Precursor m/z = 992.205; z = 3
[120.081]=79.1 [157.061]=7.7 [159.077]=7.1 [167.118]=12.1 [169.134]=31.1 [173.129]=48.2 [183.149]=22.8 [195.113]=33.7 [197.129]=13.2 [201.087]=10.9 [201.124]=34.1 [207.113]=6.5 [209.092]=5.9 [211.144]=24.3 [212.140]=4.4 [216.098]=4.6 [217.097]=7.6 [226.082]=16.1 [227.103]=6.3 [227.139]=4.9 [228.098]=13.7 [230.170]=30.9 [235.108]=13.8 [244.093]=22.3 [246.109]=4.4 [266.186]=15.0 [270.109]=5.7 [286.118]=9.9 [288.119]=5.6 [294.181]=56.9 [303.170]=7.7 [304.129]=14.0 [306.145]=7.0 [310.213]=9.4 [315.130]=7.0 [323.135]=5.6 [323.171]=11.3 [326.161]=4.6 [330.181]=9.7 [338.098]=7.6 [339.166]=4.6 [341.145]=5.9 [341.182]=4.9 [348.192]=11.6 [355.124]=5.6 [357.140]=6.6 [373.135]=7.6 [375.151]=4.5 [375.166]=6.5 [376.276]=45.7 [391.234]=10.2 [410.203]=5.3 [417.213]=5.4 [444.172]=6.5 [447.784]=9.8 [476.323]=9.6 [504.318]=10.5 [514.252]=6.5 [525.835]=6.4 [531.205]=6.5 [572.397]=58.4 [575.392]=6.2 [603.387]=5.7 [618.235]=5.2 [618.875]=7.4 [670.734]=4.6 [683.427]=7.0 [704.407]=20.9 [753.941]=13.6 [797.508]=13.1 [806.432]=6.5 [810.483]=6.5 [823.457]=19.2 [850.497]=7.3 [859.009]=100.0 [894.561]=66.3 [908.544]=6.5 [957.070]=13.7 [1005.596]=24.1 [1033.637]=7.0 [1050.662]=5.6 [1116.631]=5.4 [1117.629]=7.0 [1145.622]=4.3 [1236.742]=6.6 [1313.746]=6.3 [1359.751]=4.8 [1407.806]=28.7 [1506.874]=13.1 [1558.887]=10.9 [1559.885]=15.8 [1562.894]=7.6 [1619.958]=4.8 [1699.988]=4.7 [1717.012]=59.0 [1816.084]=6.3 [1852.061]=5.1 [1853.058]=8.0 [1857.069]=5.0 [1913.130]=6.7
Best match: SLFSSAENEPPVPLVGNWRPPQPVK(+229.16)
How sure: 99%
Modified residues: a TMT 6/10/11-plex tag on K25
Elemental formula: C134[13C]4H213N34[15N]O38
Explained intensity: 83%
Protein's organism: Mus musculus
Observed mass: 2973.593 Da
Order not shown by the fragments: S1-L2, S4-E9, G16-N17, P21-Q22, P23-V24
Assignments:
ion	m/z
immonium F	120.081
SA internal	159.077
PP-CO internal	167.118
PV-CO internal	169.134
a2	173.129
PL-CO internal	183.149
PP internal	195.113
PV internal	197.129
AE internal	201.087
b2	201.124
FS-CO internal	207.113
EP-H2O internal	209.092
PL internal	211.144
EN-CO internal	216.098
FS-H2O internal	217.097
EN-H2O internal	226.082
EP internal	227.103
SSA-H2O internal	228.098
cleaved tag	230.170
FS internal	235.108
EN internal	244.093
SSA internal	246.109
SAE-H2O internal	270.109
SAE internal	288.119
PPV internal	294.181
VPL internal	310.213
AEN internal	315.130
NEP-H2O internal	323.135
PPQ internal	323.171
b3-H2O	330.181
NEP internal	341.145
b3	348.192
ENE-H2O internal	355.124
ENE internal	373.135
SSAE internal	375.151
y1	376.276
PPVP internal	391.234
b4-H2O	417.213
AENE internal	444.172
y6 2+	447.784
PPVPL internal	504.318
GNWR internal	514.252
y7 2+	525.835
y3	572.397
PPVPLV internal	603.387
y8 2+	618.875
y4-NH3	683.427
y10 2+	704.407
y11 2+	753.941
y5	797.508
y12 2+	810.483
y13-NH3 2+	850.497
y13 2+	859.009
y6	894.561
y14 2+	908.544
y15 2+	957.070
y16 2+	1005.596
y7-NH3	1033.637
y7	1050.662
y8	1236.742
y10	1407.806
y11	1506.874
y12	1619.958
y13-NH3	1699.988
y13	1717.012
y14	1816.084
y15	1913.130

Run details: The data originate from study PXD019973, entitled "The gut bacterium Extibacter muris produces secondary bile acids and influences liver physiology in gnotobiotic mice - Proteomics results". Sample origin: Mus musculus. Sample details: material: liver. The digesting enzyme was trypsin. Acquisition was done on Q Exactive HF.